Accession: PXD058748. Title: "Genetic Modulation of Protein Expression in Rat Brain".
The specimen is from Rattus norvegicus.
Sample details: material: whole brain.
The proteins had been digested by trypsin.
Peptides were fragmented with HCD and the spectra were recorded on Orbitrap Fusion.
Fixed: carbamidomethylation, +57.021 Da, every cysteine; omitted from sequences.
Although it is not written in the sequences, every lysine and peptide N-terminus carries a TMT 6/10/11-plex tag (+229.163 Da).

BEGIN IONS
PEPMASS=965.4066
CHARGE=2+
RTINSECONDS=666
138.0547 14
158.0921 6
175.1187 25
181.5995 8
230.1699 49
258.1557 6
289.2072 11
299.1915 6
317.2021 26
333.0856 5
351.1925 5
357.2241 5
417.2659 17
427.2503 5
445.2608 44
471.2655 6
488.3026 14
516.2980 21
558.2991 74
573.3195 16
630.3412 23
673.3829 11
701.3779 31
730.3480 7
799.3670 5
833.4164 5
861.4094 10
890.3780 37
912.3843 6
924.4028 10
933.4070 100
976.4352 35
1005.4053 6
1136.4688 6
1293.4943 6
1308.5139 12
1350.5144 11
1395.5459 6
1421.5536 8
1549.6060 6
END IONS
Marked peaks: 175.1187 is y1, 317.2021 is b1, 445.2608 is b2, 516.2980 is b3, 573.3195 is b4, 630.3412 is b5, 701.3779 is b6, 861.4094 is b7, 976.4352 is b8, 1136.4688 is b9, 1308.5139 is b11, 1395.5459 is b12, 158.0921 is y1-NH3, 258.1557 is y2-CH4SO, 357.2241 is y3-CH4SO, 471.2655 is y4-CH4SO, 558.2991 is y5-CH4SO, 730.3480 is y7-CH4SO, 890.3780 is y8-CH4SO, 1005.4053 is y9-CH4SO, 1293.4943 is y12-CH4SO, 1350.5144 is y13-CH4SO, 1421.5536 is y14-CH4SO, 1549.6060 is y15-CH4SO, 427.2503 is b2-H2O, 289.2072 is a1, 417.2659 is a2, 488.3026 is a3, 673.3829 is a6, 833.4164 is a7, 933.4070 is parent-CH4SO++, 333.0856 is internal DCG, 230.1699 is cleaved tag
Candidate: SQAGGACDCGDSNVM[+15.9949]R (0.99)
Mods: oxidation on M15; Molecular formula: C69[13C]4H121N24[15N]O30S3; Calculated mass: 1928.7978 Da; Mass error: +0.4 ppm; Bonds covered: 12 of 15; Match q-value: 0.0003; From protein: E3 ubiquitin-protein ligase (Ubr3, D4A7F0); Location: 161-176; Order taken from the database: G10-D11, N13-M15